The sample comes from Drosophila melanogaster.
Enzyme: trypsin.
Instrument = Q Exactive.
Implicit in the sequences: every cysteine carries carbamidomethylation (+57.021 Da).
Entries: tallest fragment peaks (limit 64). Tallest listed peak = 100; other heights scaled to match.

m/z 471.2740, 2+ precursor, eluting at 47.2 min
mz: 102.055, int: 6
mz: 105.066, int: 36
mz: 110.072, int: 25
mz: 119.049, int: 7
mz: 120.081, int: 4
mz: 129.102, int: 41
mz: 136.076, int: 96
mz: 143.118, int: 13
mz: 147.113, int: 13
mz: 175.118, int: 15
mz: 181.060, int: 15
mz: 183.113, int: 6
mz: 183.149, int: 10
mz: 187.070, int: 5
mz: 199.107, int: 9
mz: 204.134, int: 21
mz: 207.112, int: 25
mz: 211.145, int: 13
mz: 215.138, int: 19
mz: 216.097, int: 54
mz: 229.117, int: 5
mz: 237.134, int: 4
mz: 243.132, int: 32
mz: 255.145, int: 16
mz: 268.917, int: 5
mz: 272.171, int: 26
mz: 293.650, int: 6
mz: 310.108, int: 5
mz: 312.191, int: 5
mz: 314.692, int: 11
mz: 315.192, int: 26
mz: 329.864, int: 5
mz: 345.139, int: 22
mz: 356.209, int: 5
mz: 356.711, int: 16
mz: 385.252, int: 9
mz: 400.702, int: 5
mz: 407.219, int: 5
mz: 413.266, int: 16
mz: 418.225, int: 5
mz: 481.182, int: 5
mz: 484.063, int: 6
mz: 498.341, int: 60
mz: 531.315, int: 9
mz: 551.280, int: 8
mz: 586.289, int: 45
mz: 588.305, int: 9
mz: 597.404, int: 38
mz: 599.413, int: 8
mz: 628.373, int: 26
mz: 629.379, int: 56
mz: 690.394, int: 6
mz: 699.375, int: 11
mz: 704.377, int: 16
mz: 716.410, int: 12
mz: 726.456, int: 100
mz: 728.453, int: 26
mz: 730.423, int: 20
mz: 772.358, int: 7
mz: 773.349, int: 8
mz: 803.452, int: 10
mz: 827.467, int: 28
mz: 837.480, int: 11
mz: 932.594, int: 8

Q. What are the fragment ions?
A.
| m/z | ion |
|---|---|
| 175.118 | y1 |
| 272.171 | y2 |
| 385.252 | y3 |
| 498.341 | y4 |
| 597.404 | y5 |
| 726.456 | y6 |
| 216.097 | b2 |
| 345.139 | b3 |
| 255.145 | y2-NH3 |
| 837.480 | y7-NH3 |
| 102.055 | imm. E |

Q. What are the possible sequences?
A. {"SQEVLIPR": "99%"}

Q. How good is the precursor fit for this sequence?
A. The calculated m/z comes out at 471.2744, for an error of -0.8 ppm.

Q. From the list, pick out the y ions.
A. y1, y2, y3, y4, y5 and y6.